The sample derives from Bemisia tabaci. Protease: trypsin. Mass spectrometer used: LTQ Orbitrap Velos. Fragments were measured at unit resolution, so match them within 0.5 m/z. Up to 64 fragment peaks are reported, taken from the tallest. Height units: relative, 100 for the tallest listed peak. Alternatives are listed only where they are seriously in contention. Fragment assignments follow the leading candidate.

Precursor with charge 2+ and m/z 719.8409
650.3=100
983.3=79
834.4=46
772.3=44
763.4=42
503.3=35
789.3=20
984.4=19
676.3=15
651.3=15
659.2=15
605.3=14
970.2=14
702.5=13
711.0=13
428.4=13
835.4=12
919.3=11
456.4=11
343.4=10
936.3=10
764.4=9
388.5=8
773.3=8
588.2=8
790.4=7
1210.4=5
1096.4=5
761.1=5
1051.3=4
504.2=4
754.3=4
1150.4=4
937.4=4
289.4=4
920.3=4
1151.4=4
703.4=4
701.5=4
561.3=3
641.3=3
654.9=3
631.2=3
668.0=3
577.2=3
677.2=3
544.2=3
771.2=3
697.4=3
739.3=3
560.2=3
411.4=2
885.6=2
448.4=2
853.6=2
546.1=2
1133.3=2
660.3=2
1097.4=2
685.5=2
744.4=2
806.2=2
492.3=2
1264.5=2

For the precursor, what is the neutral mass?
Neutral mass: 1437.667 Da; formula: (m/z − 1.00728) × 2.

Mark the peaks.
428.4 -> a4, 456.4 -> b4, 492.3 -> y8^2, 503.3 -> y4, 504.2 -> y4 13C, 577.2 -> a5, 588.2 -> b5-17, 605.3 -> b5, 650.3 -> y5, 651.3 -> y5 13C, 659.2 -> b6-17, 660.3 -> b6-17 13C, 676.3 -> b6, 677.2 -> b6 13C, 711.0 -> precursor-18^2, 763.4 -> y6, 764.4 -> y6 13C, 772.3 -> b7-17, 773.3 -> b7-17 13C, 789.3 -> b7, 790.4 -> b7 13C, 834.4 -> y7, 835.4 -> y7 13C, 919.3 -> b8-17, 920.3 -> b8-17 13C, 936.3 -> b8, 937.4 -> b8 13C, 983.3 -> y8, 984.4 -> y8 13C, 1096.4 -> y9, 1097.4 -> y9 13C, 1150.4 -> b10, 1264.5 -> b11

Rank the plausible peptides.
LDNLC(mmts)AIFDVNR
Assignment confidence: 99%
Other possibilities: none

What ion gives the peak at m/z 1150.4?
The peak at m/z 1150.4 belongs to b10, i.e. the first 10 residues (LDNLCAIFDV), charge 1+.

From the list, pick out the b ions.
b4, b5, b6, b7, b8, b10 and b11.

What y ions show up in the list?
y4, y5, y6, y7, y8 and y9.